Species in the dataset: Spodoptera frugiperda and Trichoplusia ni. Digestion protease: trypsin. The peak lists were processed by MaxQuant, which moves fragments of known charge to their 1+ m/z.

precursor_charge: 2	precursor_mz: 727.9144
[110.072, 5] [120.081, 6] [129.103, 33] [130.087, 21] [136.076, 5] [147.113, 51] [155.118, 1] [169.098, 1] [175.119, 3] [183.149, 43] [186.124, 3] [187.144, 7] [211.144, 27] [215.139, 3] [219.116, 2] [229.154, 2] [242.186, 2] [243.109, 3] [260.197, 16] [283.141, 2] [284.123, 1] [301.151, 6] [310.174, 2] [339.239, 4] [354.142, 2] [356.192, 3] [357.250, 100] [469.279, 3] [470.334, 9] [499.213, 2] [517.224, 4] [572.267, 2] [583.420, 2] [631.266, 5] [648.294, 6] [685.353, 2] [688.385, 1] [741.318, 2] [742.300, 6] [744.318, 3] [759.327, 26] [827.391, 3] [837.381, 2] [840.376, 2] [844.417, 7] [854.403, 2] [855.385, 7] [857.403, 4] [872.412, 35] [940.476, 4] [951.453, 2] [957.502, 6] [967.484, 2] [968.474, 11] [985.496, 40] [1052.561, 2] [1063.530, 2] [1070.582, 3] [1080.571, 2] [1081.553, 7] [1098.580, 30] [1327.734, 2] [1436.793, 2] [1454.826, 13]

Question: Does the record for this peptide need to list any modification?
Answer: Modifications to report: none.

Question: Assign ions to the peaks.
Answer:
| m/z | ion |
|---|---|
| 129.103 | y1-18 |
| 130.087 | y1-17 |
| 147.113 | y1 |
| 169.098 | b2-17 |
| 183.149 | int(IP-28) |
| 186.124 | b2 |
| 211.144 | int(IP) |
| 242.186 | y2-18 |
| 243.109 | int(NQ) |
| 260.197 | y2 |
| 283.141 | b3-18 |
| 284.123 | b3-17 |
| 301.151 | b3 |
| 339.239 | y3-18 |
| 356.192 | int(NQI) |
| 357.250 | y3 |
| 469.279 | int(NQIL) |
| 470.334 | y4 |
| 499.213 | b5-18 |
| 517.224 | b5 |
| 583.420 | y5 |
| 631.266 | b6 |
| 741.318 | b7-18 |
| 742.300 | b7-17 |
| 759.327 | b7 |
| 844.417 | a8 |
| 854.403 | b8-18 |
| 855.385 | b8-17 |
| 872.412 | b8 |
| 957.502 | a9 |
| 967.484 | b9-18 |
| 968.474 | b9-17 |
| 985.496 | b9 |
| 1070.582 | a10 |
| 1080.571 | b10-18 |
| 1081.553 | b10-17 |
| 1098.580 | b10 |
| 1454.826 | precursor |

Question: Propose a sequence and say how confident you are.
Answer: KGDSENQILIPIK - firm